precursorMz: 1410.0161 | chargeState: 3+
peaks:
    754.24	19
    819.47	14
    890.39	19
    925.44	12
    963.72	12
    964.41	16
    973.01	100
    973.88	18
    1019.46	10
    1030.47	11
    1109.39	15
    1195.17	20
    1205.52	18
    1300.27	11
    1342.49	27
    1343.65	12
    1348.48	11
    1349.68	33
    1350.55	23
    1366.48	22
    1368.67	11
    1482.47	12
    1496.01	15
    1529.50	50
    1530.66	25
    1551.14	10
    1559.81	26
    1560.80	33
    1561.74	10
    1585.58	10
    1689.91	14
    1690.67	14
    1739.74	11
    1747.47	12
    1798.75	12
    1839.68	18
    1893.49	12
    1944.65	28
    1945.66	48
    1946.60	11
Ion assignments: 819.47 = y7; 890.39 = y8 +A; 1019.46 = y9 +E; 1205.52 = y10 +W; 1342.49 = y11 +H; 1585.58 = y13 +QD; 1944.65 = y16 +PFD; 973.01 = y16^2; 1030.47 = y17^2 +D; 1195.17 = y20^2 +SIE; 1349.68 = y23^2 +PIV; 1496.01 = y25^2 +EY; 1559.81 = y26^2 +K; 1689.91 = y28^2 +FI; 1747.47 = y29^2 +D; 1893.49 = y31^2 +YE; 1300.27 = y32^3 +I; 1109.39 = b9; 1366.48 = b11 +KE; 1529.50 = b12 +Y; 1739.74 = b14 +PI; 1348.48 = b11-H2O; 1945.66 = b32-H2O^2; 1343.65 = y11 iso1; 1530.66 = b12 iso1
Sequence: LTNIYEDFIKEYPIVSIEDPFDQDHWEAWSNITAK with an M+1 precursor (prob. 90%)
Calculated mass: 4226.0161 Da
Taxon: Bemisia tabaci
Residues whose order the peaks leave open: L1-N3, Y5-E6, F8-I9, P13-I14, S16-E18, P20-D22, Q23-D24, W29-K35

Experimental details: The specimen is from Bemisia tabaci. Recorded for this sample: material: whole adult insects; medium: cotton seedlings. Proteolysis was carried out with trypsin. MS/MS acquired on LTQ Orbitrap Velos. Expect fragment mass errors of up to 0.5 m/z.